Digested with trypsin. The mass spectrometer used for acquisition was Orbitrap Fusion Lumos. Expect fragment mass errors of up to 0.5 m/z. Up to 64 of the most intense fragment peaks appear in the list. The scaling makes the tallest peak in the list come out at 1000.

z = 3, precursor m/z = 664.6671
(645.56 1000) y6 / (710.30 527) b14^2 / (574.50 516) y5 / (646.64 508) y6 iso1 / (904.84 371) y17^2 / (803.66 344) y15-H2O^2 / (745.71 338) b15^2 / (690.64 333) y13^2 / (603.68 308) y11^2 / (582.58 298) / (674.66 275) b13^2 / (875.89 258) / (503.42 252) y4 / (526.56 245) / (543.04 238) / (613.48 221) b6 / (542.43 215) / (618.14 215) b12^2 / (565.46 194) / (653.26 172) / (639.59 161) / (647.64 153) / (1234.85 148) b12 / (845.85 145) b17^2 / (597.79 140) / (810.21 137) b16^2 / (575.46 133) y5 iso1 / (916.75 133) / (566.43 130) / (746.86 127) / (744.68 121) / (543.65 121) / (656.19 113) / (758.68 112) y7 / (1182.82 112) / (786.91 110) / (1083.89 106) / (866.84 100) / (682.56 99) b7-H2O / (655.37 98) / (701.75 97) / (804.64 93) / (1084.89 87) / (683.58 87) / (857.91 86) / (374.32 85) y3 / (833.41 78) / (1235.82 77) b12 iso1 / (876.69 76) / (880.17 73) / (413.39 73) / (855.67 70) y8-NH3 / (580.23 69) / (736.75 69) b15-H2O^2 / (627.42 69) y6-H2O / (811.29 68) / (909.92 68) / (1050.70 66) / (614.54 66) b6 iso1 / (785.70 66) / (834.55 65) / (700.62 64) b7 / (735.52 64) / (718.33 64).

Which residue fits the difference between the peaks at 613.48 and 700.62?
The step is 87.14; serine (S) has residue mass 87.03 and matches it.

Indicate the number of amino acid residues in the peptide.
The peptide is 19 residues long.

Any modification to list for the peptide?
The answer is no.

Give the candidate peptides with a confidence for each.
IAPSMLSSDFANLAAEAQR, probability 99%